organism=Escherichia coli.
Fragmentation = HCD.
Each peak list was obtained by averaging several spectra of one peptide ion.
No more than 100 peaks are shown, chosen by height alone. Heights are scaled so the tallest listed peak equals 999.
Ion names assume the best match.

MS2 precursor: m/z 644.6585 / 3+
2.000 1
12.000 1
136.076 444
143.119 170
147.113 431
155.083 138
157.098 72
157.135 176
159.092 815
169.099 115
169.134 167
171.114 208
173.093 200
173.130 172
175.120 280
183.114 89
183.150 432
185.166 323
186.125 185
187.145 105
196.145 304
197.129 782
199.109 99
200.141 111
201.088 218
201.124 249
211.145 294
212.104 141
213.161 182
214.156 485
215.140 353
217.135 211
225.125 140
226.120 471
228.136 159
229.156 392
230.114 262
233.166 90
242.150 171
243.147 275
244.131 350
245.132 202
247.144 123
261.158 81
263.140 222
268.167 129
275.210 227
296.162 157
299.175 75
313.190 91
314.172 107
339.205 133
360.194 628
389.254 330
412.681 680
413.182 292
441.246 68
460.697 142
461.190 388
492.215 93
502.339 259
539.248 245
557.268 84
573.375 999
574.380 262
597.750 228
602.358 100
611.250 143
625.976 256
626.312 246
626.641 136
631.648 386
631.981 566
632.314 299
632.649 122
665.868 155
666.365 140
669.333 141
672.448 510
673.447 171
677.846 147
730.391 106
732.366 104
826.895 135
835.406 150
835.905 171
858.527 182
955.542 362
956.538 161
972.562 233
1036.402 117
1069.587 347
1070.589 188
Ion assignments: y5 (573.38), immonium W (159.09), y6 (672.45), a2 (214.16), y1 (147.11), y8-NH3 (955.54), y9-NH3 (1069.59), y3 (389.25), y5 13C (574.38), y4 (502.34), b5-H2O (539.25), y8 (972.56), y2 (275.21), y9-NH3 13C (1070.59), y7 (858.53), y6 13C (673.45), b2 (242.15), y8-NH3 13C (956.54), b3-NH3 (296.16), b2-NH3 (225.13), internal LAE (314.17), b3 (313.19), b5 (557.27), internal ALN (299.18)
Sequence: QLAEDPF(+44.99)NNWVALNKK
Est. probability: 99%
PTMs: nitration on F7
Molecular formula: C86H130N24O27
Calculated monoisotopic mass: 1930.9537 Da
Intensity explained: 32%
Cleavages seen: 11 of 15
Source protein: Small ribosomal subunit protein bS1 (rpsA, P0AG67)
Location: 435-450
Order not fixed by the main ion series: Q1-L2, E4-D5, P6-N8